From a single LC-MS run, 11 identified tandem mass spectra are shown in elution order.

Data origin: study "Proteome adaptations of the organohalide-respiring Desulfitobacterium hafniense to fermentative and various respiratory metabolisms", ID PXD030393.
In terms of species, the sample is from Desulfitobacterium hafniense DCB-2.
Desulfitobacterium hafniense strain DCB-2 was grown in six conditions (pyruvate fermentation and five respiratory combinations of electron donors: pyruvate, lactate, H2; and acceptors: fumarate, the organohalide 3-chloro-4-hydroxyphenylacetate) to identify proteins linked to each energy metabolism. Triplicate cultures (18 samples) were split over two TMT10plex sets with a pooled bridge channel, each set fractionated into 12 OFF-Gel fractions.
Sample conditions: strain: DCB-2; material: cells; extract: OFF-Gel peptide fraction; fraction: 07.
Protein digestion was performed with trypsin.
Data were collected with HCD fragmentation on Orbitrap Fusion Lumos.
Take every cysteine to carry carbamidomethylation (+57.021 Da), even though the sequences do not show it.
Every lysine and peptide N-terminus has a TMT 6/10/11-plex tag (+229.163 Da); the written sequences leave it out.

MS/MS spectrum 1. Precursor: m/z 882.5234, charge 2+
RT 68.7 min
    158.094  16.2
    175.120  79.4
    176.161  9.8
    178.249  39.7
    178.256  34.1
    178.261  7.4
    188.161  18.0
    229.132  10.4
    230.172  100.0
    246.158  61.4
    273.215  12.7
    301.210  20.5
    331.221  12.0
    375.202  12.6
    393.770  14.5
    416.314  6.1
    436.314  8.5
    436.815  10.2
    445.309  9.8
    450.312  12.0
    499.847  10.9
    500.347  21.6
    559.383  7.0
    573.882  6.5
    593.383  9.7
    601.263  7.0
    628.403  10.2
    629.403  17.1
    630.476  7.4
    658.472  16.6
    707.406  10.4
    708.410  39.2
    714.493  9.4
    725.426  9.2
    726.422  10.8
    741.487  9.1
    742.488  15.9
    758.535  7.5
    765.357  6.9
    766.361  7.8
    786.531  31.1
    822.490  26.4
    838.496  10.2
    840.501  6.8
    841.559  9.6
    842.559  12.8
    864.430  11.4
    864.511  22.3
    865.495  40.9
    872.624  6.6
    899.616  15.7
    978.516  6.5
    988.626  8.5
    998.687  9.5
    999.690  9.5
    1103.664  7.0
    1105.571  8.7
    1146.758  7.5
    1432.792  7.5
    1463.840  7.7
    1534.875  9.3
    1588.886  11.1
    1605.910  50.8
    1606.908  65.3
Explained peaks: {"y1+ +R": 175.120, "y2+ +A": 246.158, "y3+ +E": 375.202, "y6+ +FNE": 765.357, "y7+ +V": 864.430, "y9+ +QI": 1105.571, "b1+ +A": 301.210, "b2+ +K": 658.472, "b3+ +Q": 786.531, "b4+ +I": 899.616, "b5+ +V": 998.687, "b5++": 499.847, "y1-NH3+": 158.094, "y2-NH3+": 229.132, "y5-NH3+": 601.263, "a1+": 273.215, "a2+": 630.476, "a3+": 758.535, "cleaved tag": 230.172, "b5++ M+1": 500.347, "y6+ M+1": 766.361, "b5+ M+1": 999.690}
Match: AKQIVFNEEAR selected as M+1 (high, 99%)
Calculated mass: 1762.0143 Da
Share of listed intensity explained: 43%
Cleavages seen: 8 of 10
Neutral mass: 1763.032 Da (M+1 peak)

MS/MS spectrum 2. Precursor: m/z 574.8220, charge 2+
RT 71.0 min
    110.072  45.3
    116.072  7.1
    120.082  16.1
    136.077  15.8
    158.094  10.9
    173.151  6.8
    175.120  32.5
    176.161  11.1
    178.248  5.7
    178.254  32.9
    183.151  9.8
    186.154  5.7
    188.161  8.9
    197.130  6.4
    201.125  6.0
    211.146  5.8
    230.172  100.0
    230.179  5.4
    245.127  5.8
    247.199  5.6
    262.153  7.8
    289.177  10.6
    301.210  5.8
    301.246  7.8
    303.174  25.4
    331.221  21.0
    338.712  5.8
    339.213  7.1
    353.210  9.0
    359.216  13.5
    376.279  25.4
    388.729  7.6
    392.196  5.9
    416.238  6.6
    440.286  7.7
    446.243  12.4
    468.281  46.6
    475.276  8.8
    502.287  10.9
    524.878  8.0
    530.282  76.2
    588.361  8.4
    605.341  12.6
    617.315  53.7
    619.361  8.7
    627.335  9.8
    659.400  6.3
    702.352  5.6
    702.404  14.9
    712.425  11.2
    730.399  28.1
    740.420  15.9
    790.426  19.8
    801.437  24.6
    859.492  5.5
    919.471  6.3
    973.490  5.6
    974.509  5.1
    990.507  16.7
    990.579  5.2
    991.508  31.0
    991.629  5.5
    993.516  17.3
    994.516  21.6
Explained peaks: {"y1+ +R": 175.120, "y2+ +S": 262.153, "y5+ +PLF": 619.361, "y7+ +GN": 790.426, "b1+ +E": 359.216, "b2+ +G": 416.238, "b3+ +N": 530.282, "b4+ +P": 627.335, "b5+ +L": 740.420, "y1-NH3+": 158.094, "y2-NH3+": 245.127, "y3-NH3+": 392.196, "a1+": 331.221, "a3+": 502.287, "a5+": 712.425, "Imm-F": 120.082, "cleaved tag": 230.172}
Match: EGNPLFSR (high, 99%)
Calculated mass: 1147.6189 Da
Error: +9.2 ppm
Share of listed intensity explained: 37%
Cleavages seen: 7 of 7
Neutral mass: 1147.629 Da

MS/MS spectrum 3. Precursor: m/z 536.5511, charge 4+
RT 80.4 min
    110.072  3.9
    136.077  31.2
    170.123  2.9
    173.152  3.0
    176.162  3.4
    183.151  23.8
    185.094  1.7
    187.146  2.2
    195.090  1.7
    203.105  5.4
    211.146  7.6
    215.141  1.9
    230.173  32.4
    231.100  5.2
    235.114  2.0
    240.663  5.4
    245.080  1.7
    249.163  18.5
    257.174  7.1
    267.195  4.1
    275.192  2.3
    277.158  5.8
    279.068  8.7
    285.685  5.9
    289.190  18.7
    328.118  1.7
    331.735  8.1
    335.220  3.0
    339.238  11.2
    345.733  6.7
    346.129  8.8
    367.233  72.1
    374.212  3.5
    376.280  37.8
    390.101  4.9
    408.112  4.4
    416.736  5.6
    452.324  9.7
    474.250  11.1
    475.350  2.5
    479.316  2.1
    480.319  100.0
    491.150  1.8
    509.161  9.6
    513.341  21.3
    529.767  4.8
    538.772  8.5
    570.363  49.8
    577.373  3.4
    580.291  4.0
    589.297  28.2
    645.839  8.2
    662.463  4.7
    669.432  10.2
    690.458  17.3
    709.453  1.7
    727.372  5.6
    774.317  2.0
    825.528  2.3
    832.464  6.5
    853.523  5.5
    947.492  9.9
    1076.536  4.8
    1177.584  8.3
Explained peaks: {"y1+ +K": 376.280, "y2+ +H": 513.341, "y2++": 257.174, "y3+ +G": 570.363, "y3++": 285.685, "y4+ +V": 669.432, "y4++": 335.220, "y5+ +M(+31.99)": 832.464, "y5++": 416.736, "y6+ +D": 947.492, "y6++": 474.250, "y7+ +E": 1076.536, "y7++": 538.772, "y8+ +T": 1177.584, "y8++": 589.297, "y9++ +I": 645.839, "y10++ +Y": 727.372, "b1+ +H": 367.233, "b2+ +I": 480.319, "b2++": 240.663, "b3+ +P": 577.373, "b3++": 289.190, "b4+ +I": 690.458, "b4++": 345.733, "b5+ +Y": 853.523, "y7-H2O++": 529.767, "y8-H2O++": 580.291, "a1+": 339.238, "a2+": 452.324, "a4+": 662.463, "a5+": 825.528, "IP-CO internal": 183.151, "IT-CO internal": 187.146, "GH internal": 195.090, "TE-CO internal": 203.105, "IP internal": 211.146, "IT internal": 215.141, "TE internal": 231.100, "ED internal": 245.080, "IY-CO internal": 249.163, "IY internal": 277.158, "DM(+31.99) internal": 279.068, "TED-H2O internal": 328.118, "TED internal": 346.129, "PIY internal": 374.212, "EDM(+31.99)-H2O internal": 390.101, "EDM(+31.99) internal": 408.112, "TEDM(+31.99) internal": 509.161, "Imm-H": 110.072, "Imm-Y": 136.077, "cleaved tag": 230.173}
Match: HIPIYITEDM(+31.99)VGHK (fairly high, 90%)
Calculated mass: 2142.1549 Da
Error: +9.5 ppm
Share of listed intensity explained: 95%
Cleavages seen: 13 of 13
Neutral mass: 2142.175 Da

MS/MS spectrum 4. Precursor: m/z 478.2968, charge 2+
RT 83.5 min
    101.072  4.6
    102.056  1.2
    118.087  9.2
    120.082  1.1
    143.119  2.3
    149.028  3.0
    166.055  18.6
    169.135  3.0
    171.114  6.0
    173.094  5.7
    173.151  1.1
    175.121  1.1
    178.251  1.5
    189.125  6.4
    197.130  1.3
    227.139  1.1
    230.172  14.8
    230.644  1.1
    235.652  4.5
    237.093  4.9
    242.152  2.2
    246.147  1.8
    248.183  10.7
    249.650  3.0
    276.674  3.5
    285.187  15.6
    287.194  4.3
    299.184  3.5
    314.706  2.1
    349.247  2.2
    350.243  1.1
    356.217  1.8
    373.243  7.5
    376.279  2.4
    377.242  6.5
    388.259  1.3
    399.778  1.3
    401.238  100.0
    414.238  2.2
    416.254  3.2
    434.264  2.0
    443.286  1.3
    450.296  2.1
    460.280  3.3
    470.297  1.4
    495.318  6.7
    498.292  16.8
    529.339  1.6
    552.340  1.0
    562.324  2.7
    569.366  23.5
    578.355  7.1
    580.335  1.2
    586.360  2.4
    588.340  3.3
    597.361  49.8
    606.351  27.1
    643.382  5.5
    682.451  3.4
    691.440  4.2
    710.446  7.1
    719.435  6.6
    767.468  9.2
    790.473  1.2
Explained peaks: {"y1+ +V": 118.087, "y2+ +A": 189.125, "y3+ +G": 246.147, "b1+ +G": 287.194, "b2+ +N": 401.238, "b3+ +P": 498.292, "b4+ +V": 597.361, "b5+ +I": 710.446, "b6+ +G": 767.468, "y2-H2O+": 171.114, "b4-NH3+": 580.335, "a2+": 373.243, "a3+": 470.297, "a4+": 569.366, "a5+": 682.451, "PV-CO internal": 169.135, "PV internal": 197.130, "IGA internal": 242.152, "cleaved tag": 230.172}
Match: GNPVIGAV (high, 99%)
Calculated mass: 954.5701 Da
Error: +9.3 ppm
Share of listed intensity explained: 59%
Cleavages seen: 7 of 7
Neutral mass: 954.579 Da
Specificity: one end was not made by the enzyme

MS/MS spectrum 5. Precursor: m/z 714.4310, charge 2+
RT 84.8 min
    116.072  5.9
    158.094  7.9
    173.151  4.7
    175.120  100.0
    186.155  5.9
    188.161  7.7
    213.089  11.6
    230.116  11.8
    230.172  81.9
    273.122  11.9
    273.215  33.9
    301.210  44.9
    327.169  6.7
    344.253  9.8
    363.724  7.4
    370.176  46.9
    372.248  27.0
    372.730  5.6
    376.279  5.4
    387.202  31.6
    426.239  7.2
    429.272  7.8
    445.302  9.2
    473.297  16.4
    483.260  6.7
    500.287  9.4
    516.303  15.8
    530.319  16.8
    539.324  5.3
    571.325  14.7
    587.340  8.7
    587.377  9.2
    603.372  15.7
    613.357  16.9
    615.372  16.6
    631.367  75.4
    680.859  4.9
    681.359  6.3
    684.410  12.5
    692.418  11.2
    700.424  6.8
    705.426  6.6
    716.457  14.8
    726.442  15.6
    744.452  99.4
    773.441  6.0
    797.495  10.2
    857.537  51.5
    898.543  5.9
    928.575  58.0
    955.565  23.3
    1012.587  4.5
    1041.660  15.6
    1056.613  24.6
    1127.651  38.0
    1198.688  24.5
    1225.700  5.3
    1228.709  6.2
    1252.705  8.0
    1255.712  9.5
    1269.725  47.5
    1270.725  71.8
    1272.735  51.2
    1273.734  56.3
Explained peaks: {"y1+ +R": 175.120, "y3+ +PD": 387.202, "y4+ +L": 500.287, "y5+ +A": 571.325, "y6+ +I": 684.410, "y7+ +I": 797.495, "y8+ +T": 898.543, "y9+ +G": 955.565, "y10+ +T": 1056.613, "y11+ +A": 1127.651, "b1+ +A": 301.210, "b2+ +A": 372.248, "b3+ +T": 473.297, "b4+ +G": 530.319, "b5+ +T": 631.367, "b6+ +I": 744.452, "b7+ +I": 857.537, "b8+ +A": 928.575, "b9+ +L": 1041.660, "y1-NH3+": 158.094, "y2-NH3+": 273.122, "y3-NH3+": 370.176, "y4-NH3+": 483.260, "b5-H2O+": 613.357, "b6-H2O+": 726.442, "a1+": 273.215, "a2+": 344.253, "a3+": 445.302, "a5+": 603.372, "a6+": 716.457, "prec-H2O++": 705.426, "PD internal": 213.089, "ATG internal": 230.116, "cleaved tag": 230.172}
Match: AATGTIIALPDR (high, 99%)
Calculated mass: 1426.8347 Da
Error: +8.9 ppm
Share of listed intensity explained: 69%
Cleavages seen: 10 of 11
Neutral mass: 1426.847 Da
Specificity: one end was not made by the enzyme

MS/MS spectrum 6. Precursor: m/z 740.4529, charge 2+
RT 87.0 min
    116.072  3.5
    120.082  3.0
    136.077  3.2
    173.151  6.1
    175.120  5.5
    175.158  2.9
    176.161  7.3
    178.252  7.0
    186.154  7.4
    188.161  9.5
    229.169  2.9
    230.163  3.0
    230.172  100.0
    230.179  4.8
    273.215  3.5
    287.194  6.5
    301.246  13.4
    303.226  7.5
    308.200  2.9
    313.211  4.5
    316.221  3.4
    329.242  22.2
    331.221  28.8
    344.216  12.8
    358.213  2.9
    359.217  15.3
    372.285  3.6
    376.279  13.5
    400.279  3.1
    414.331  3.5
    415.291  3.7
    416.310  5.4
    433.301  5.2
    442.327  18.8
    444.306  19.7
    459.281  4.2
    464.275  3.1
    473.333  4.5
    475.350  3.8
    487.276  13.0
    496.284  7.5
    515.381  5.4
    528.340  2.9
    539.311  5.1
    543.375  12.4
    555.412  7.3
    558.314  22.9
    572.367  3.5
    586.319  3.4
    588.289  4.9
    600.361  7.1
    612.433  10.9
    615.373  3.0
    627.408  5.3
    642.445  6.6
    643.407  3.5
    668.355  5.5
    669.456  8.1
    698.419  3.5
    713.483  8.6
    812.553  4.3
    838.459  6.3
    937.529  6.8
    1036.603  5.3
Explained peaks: {"y1+ +K": 376.279, "y2+ +M(+31.99)": 539.311, "y3+ +E": 668.355, "y5+ +AV": 838.459, "y6+ +V": 937.529, "y7+ +V": 1036.603, "b1+ +T": 331.221, "b2+ +I": 444.306, "b3+ +V": 543.375, "b4+ +V": 642.445, "b5+ +A": 713.483, "b6+ +V": 812.553, "a1+": 303.226, "a2+": 416.310, "a3+": 515.381, "cleaved tag": 230.172}
Match: TIVVAVEM(+31.99)K (fairly high, 90%)
Calculated mass: 1478.8784 Da
Error: +8.7 ppm
Share of listed intensity explained: 43%
Cleavages seen: 8 of 8
Neutral mass: 1478.891 Da

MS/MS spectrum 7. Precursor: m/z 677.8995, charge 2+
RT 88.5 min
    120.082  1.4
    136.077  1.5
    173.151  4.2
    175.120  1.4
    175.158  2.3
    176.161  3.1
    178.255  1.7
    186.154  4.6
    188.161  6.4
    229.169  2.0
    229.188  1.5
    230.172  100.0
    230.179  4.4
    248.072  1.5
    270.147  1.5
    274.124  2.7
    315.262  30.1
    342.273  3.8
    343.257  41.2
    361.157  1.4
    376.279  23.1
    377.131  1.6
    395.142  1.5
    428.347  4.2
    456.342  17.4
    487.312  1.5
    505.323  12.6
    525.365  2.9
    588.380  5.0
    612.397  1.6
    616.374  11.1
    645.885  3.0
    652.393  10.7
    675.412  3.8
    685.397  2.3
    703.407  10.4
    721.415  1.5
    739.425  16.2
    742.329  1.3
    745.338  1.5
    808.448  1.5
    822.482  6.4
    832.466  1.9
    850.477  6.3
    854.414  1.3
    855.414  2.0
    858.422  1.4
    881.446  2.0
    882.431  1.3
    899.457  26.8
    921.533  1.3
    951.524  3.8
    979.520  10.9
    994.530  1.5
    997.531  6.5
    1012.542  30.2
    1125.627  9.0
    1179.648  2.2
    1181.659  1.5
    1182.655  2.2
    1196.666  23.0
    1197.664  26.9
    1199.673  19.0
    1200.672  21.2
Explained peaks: {"y1+ +K": 376.279, "y2+ +E": 505.323, "y3+ +F": 652.393, "y4+ +S": 739.425, "y5+ +C": 899.457, "y6+ +I": 1012.542, "b1+ +I": 343.257, "b2+ +I": 456.342, "b3+ +C": 616.374, "b4+ +S": 703.407, "b5+ +F": 850.477, "b6+ +E": 979.520, "y2-H2O+": 487.312, "y4-H2O+": 721.415, "y5-H2O+": 881.446, "y5-NH3+": 882.431, "y6-H2O+": 994.530, "b4-H2O+": 685.397, "b5-H2O+": 832.466, "a1+": 315.262, "a2+": 428.347, "a3+": 588.380, "a4+": 675.412, "a5+": 822.482, "a6+": 951.524, "CS internal": 248.072, "IC internal": 274.124, "ICS internal": 361.157, "CSF-H2O internal": 377.131, "CSF internal": 395.142, "Imm-F": 120.082, "cleaved tag": 230.172}
Match: IICSFEK (high, 99%)
Calculated mass: 1353.7732 Da
Error: +8.3 ppm
Share of listed intensity explained: 70%
Cleavages seen: 6 of 6
Neutral mass: 1353.784 Da
Specificity: one end was not made by the enzyme

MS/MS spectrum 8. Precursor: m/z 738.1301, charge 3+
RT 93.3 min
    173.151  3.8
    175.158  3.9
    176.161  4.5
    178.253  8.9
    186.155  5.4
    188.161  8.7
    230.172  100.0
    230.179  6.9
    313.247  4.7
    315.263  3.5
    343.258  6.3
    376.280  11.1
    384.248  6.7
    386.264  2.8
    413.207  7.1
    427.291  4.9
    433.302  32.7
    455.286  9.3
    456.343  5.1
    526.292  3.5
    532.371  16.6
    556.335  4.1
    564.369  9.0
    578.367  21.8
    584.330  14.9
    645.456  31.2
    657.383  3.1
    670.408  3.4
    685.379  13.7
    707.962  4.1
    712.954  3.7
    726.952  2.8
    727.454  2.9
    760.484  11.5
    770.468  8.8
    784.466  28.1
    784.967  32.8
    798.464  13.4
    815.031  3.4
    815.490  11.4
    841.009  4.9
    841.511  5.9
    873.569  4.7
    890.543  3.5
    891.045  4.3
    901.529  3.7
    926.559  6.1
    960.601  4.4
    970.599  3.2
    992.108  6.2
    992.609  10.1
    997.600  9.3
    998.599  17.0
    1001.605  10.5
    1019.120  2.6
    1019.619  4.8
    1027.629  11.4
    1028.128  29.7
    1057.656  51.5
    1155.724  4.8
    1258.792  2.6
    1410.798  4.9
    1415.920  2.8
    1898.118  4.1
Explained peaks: {"y1+ +K": 376.280, "y2+ +G": 433.302, "y3+ +V": 532.371, "y4+ +L": 645.456, "y5+ +D": 760.484, "y6+ +L": 873.569, "y7+ +S": 960.601, "y8+ +P": 1057.656, "y9++ +K": 707.962, "y11++ +TL": 815.031, "b2+ +PG": 384.248, "b3+ +A": 455.286, "b4+ +E": 584.330, "b5+ +T": 685.379, "b6+ +L": 798.464, "b7+ +K": 1155.724, "b7++": 578.367, "b9++ +PS": 670.408, "b10++ +L": 726.952, "b11++ +D": 784.466, "b12++ +L": 841.009, "b13++ +V": 890.543, "a3+": 427.291, "a4+": 556.335, "a5+": 657.383, "a6+": 770.468, "PSLD internal": 413.207, "PSLDL internal": 526.292, "cleaved tag": 230.172, "b10++ M+1": 727.454, "b11++ M+1": 784.967, "b12++ M+1": 841.511, "b13++ M+1": 891.045}
Match: PGAETLKPSLDLVGK (high, 99%)
Calculated mass: 2211.3447 Da
Error: +10.7 ppm
Share of listed intensity explained: 69%
Cleavages seen: 13 of 14
Neutral mass: 2211.368 Da

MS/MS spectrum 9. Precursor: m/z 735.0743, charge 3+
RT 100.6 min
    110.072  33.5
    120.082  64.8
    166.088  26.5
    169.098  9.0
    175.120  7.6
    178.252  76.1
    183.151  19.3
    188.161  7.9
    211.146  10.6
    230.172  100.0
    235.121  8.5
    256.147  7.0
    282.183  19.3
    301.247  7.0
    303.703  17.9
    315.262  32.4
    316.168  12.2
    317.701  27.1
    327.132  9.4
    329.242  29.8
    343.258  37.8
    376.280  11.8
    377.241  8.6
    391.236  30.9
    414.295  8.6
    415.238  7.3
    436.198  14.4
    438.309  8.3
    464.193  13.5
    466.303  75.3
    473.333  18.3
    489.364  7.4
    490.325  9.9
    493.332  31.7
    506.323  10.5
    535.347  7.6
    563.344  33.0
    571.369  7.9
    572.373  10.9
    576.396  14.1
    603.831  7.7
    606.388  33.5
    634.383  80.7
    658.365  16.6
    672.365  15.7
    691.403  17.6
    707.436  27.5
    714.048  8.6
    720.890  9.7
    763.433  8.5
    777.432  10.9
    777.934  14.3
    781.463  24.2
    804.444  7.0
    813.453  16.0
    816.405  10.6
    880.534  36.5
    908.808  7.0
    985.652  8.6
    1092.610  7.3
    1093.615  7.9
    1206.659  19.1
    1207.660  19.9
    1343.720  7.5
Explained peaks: {"y1+ +F": 166.088, "b1+ +V": 329.242, "b2+ +H": 466.303, "b3++ +P": 282.183, "b4++ +A": 317.701, "b5+ +F": 781.463, "b5++": 391.236, "b6+ +V": 880.534, "b8+ +PD": 1092.610, "b9+ +N": 1206.659, "b9++": 603.831, "b10+ +H": 1343.720, "b10++": 672.365, "b11++ +P": 720.890, "b12++ +L": 777.432, "b13-NH3++": 804.444, "a1+": 301.247, "a2+": 438.309, "PA internal": 169.098, "PL-CO internal": 183.151, "PL internal": 211.146, "HP internal": 235.121, "PAF internal": 316.168, "PDN internal": 327.132, "PAFV internal": 415.238, "PDNH internal": 464.193, "Imm-H": 110.072, "Imm-F": 120.082, "cleaved tag": 230.172, "b12++ M+1": 777.934, "b8+ M+1": 1093.615, "b9+ M+1": 1207.660}
Match: VHPAFVPDNHPLAAVSGVF (high, 99%)
Calculated mass: 2202.1789 Da
Error: +10.1 ppm
Share of listed intensity explained: 53%
Cleavages seen: 12 of 18
Neutral mass: 2202.201 Da
Specificity: one end was not made by the enzyme

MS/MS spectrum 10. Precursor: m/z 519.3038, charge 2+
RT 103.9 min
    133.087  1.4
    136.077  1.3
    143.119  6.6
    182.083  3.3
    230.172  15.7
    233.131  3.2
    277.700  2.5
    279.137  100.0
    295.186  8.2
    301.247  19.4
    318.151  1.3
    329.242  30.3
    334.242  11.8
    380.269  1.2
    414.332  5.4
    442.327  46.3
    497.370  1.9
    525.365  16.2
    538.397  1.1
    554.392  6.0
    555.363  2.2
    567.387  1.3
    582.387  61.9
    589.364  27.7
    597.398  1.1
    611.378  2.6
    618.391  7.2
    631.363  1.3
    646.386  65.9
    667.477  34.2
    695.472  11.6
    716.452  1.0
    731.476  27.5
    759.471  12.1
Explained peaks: {"y1+ +Y": 182.083, "y2+ +P": 279.137, "b1+ +V": 329.242, "b2+ +L": 442.327, "b3+ +M(+15.99)": 589.364, "b4+ +G": 646.386, "b5+ +I": 759.471, "b3-CH4SO+": 525.365, "b4-CH4SO+": 582.387, "b5-CH4SO+": 695.472, "a1+": 301.247, "a2+": 414.332, "a4+": 618.391, "a5+": 731.476, "LM(+15.99)G internal": 318.151, "Imm-Y": 136.077, "cleaved tag": 230.172}
Match: VLM(+15.99)GIPY (high, 99%)
Calculated mass: 1036.5830 Da
Error: +9.7 ppm
Share of listed intensity explained: 84%
Cleavages seen: 6 of 6
Neutral mass: 1036.593 Da
Specificity: one end was not made by the enzyme

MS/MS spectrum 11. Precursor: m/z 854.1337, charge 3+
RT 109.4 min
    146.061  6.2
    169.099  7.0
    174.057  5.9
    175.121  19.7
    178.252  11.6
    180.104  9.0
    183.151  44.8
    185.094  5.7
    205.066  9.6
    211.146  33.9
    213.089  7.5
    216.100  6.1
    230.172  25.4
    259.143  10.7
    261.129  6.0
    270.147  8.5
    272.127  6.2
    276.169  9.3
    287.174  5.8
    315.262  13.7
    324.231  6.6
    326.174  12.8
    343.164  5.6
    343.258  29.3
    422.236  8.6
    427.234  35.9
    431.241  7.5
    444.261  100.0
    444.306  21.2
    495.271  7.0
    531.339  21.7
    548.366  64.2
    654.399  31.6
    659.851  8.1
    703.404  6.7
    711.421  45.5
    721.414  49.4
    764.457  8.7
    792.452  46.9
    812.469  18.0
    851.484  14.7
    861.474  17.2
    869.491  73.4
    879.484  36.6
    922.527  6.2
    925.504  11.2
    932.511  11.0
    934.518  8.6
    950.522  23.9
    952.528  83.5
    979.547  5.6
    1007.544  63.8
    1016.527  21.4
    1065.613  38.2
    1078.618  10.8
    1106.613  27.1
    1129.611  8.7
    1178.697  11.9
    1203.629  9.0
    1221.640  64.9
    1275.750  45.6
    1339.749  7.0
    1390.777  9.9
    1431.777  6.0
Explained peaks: {"y1+ +R": 175.121, "y2+ +T": 276.169, "y4+ +PA": 444.261, "y6+ +PI": 654.399, "y7+ +G": 711.421, "y8+ +T": 812.469, "y9+ +G": 869.491, "y10+ +M(+15.99)": 1016.527, "y11+ +I": 1129.611, "y13+ +PL": 1339.749, "b1+ +I": 343.258, "b2+ +T": 444.306, "b3+ +S": 531.339, "b4+ +W(+3.99)": 721.414, "b5+ +A": 792.452, "b6+ +S": 879.484, "b7+ +A": 950.522, "b8+ +G": 1007.544, "b9+ +V": 1106.613, "b10+ +D": 1221.640, "b12+ +PL": 1431.777, "y2-NH3+": 259.143, "y4-NH3+": 427.234, "y9-H2O+": 851.484, "y10-CH4SO+": 952.528, "y11-CH4SO+": 1065.613, "y12-CH4SO+": 1178.697, "y13-CH4SO+": 1275.750, "y14-CH4SO+": 1390.777, "b4-H2O+": 703.404, "b6-H2O+": 861.474, "b7-H2O+": 932.511, "b10-H2O+": 1203.629, "a1+": 315.262, "a5+": 764.457, "a7+": 922.527, "a8+": 979.547, "a9+": 1078.618, "PA internal": 169.099, "PL-CO internal": 183.151, "DP-CO internal": 185.094, "M(+15.99)G internal": 205.066, "PL internal": 211.146, "DP internal": 213.089, "SAG internal": 216.100, "IM(+15.99) internal": 261.129, "PAT internal": 270.147, "GVD internal": 272.127, "PLI internal": 324.231, "DPL internal": 326.174, "AGVD internal": 343.164, "cleaved tag": 230.172}
Match: ITSW(+3.99)ASAGVDPLIM(+15.99)GTGPIPATR (fairly high, 90%)
Calculated mass: 2559.3570 Da
Error: +8.7 ppm
Share of listed intensity explained: 89%
Cleavages seen: 19 of 22
Neutral mass: 2559.379 Da